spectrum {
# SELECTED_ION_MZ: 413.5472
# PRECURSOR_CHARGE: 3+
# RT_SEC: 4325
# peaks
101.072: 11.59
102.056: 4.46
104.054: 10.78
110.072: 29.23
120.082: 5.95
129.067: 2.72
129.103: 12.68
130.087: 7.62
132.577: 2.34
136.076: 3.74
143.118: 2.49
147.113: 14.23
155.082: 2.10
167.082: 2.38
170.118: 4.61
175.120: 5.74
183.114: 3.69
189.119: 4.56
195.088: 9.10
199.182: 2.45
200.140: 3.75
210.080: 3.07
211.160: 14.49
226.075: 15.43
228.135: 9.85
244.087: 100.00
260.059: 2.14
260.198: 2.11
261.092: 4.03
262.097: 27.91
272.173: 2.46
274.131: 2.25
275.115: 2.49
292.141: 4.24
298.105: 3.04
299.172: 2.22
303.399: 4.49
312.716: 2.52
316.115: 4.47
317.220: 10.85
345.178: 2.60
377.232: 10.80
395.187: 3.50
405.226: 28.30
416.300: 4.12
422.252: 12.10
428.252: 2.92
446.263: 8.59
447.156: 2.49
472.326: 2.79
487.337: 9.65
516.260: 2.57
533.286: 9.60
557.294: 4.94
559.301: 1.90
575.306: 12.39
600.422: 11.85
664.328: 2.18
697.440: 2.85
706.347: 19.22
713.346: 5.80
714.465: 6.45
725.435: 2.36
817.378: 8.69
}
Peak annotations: 147.113 = y1, 260.198 = y2, 317.220 = y3, 446.263 = y4, 575.306 = y5, 706.347 = y6, 195.088 = b2, 292.141 = b3, 405.226 = b4, 533.286 = b5, 664.328 = b6, 129.103 = y1-H2O, 130.087 = y1-NH3, 428.252 = y4-H2O, 557.294 = y5-H2O, 817.378 = y7-NH3, 274.131 = b3-H2O, 516.260 = b5-NH3, 377.232 = a4, 298.105 = internal EEG-H2O, 316.115 = internal EEG, 447.156 = internal MEEG, 101.072 = immonium Q, 102.056 = immonium E, 104.054 = immonium M, 110.072 = immonium H
Match: HGPLQMEEGIK (99%)
Molecular formula: C53H87N15O17S
Backbone bonds with an ion: 9 of 10
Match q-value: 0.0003
From protein: Mitochondrial 2-oxoglutarate/malate carrier protein (Dmel\CG1907, Q9VAJ9)
Protein positions: 207-217
Protein's organism: Drosophila melanogaster
Observed mass: 1237.620 Da

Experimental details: The biological source of the sample is Drosophila melanogaster. The peptides come from proteins digested with trypsin. Fragment ions were generated by HCD.